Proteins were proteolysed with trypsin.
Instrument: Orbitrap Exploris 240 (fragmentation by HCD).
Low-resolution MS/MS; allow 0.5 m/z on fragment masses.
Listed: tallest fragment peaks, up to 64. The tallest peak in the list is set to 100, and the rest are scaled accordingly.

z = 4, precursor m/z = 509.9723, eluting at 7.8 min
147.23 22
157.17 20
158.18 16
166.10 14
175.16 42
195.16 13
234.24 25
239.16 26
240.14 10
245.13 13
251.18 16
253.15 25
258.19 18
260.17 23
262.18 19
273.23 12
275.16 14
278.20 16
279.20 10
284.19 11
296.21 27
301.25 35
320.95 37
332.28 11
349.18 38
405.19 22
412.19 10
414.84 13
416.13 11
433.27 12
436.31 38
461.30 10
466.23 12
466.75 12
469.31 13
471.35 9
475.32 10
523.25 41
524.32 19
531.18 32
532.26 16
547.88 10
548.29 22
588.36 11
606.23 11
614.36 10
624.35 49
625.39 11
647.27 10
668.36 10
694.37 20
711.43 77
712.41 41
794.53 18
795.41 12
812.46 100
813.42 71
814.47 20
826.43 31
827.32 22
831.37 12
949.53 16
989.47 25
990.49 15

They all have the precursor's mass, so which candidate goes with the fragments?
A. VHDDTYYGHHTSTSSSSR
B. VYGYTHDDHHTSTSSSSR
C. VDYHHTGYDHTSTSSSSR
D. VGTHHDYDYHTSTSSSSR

Final answer: D, VGTHHDYDYHTSTSSSSR.

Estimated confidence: 99%
What each peak is: b(2) at 157.17, y(1) at 175.16, b(3) at 258.19, y(2) at 262.18, y(3) at 349.18, y(4) at 436.31, y(9) 2+ at 475.32, y(5) at 523.25, y(5) M+1 at 524.32, y(11) 2+ at 614.36, y(6) at 624.35, y(6) M+1 at 625.39, b(6) at 647.27, y(7)-NH3 at 694.37, y(7) at 711.43, y(7) M+1 at 712.41, y(8) at 812.46, y(9) at 949.53